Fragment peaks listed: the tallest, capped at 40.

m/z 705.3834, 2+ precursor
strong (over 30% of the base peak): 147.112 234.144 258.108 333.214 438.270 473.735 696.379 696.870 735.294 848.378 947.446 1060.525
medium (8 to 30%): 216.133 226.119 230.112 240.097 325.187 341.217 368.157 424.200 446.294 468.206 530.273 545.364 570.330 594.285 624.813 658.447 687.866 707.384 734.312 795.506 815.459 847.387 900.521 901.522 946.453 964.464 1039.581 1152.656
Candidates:
1) QELDEHIVIVSK - secure, 99%
Mods: none; Calculated monoisotopic mass: 1408.7562 Da; Backbone bonds with an ion: 9 of 11; Neutral mass: 1408.752 Da
Matched peaks: y1 at 147.112 | y2-H2O at 216.133 | a2 at 230.112 | y2 at 234.144 | b2-H2O at 240.097 | b2 at 258.108 | y3 at 333.214 | b7-H2O++ at 424.200 | y4 at 446.294 | b4-H2O at 468.206 | b8-H2O++ at 473.735 | b9-H2O++ at 530.273 | y5 at 545.364 | y6 at 658.447 | prec-H2O++ at 696.379 | prec-NH3++ at 696.870 | b6-H2O at 734.312 | b6-NH3 at 735.294 | y7 at 795.506 | b7-H2O at 847.387 | b7-NH3 at 848.378 | b8-H2O at 946.453 | b8-NH3 at 947.446 | b8 at 964.464 | y9 at 1039.581 | b9-NH3 at 1060.525 | y10 at 1152.656

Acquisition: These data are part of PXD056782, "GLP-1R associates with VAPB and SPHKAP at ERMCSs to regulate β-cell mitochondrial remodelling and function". The sample material stems from Rattus norvegicus. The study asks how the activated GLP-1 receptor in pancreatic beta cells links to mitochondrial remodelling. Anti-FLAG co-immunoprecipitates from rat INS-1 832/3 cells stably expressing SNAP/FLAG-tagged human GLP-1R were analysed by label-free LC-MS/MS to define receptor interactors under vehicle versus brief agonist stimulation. The sample: material: beta cell line (insulinoma cells); extract: anti-FLAG co-immunoprecipitate, on-bead tryptic digest. The digestion used trypsin. Spectra were recorded on Q Exactive using HCD fragmentation.